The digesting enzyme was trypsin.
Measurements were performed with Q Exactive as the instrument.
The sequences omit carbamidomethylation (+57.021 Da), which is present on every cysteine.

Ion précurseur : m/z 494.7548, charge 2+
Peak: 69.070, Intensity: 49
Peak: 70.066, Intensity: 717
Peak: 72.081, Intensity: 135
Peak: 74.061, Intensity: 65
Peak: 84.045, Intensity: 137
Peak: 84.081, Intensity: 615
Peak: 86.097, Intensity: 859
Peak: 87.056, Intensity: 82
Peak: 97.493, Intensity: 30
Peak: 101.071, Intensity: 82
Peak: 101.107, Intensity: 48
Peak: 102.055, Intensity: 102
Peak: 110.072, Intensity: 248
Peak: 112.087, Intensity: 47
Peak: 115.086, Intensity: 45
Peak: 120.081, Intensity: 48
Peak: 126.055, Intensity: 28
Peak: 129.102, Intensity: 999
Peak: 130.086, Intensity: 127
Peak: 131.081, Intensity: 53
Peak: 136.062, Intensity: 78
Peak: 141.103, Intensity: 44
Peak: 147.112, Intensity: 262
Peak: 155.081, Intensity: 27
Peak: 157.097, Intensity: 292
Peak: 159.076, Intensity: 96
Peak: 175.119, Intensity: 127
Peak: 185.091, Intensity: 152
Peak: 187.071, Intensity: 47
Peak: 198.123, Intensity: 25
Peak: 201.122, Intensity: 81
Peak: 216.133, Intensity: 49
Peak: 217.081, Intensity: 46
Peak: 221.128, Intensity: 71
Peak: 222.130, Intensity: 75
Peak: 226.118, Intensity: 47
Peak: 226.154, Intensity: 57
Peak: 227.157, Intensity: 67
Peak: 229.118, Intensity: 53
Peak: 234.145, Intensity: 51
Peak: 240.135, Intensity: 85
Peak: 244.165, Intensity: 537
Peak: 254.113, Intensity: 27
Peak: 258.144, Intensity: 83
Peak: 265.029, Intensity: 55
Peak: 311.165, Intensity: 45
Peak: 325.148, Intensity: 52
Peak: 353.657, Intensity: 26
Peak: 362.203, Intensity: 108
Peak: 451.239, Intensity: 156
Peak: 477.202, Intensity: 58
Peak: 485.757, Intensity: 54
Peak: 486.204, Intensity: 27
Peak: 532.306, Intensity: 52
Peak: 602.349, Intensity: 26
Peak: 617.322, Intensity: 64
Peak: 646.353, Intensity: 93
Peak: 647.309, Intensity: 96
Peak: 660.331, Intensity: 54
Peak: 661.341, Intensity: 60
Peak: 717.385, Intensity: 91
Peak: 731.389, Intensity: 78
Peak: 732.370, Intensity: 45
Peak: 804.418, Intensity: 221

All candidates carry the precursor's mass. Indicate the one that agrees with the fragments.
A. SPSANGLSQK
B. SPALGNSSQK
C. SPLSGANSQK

A, which is SPSANGLSQK.

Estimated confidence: confident, 99%
Annotation: 70.07: immonium P; 84.05: immonium Q-NH3; 84.08: immonium K-NH3; 86.10: immonium L/I; 87.06: immonium N; 101.07: immonium Q; 101.11: immonium K; 129.10: y1-H2O; 130.09: y1-NH3; 147.11: y1; 157.10: a2; 185.09: b2; 254.11: b3-H2O; 258.14: y2-NH3; 325.15: b4-H2O; 362.20: y3; 451.24: y9++; 532.31: y5; 646.35: y6; 717.39: y7; 804.42: y8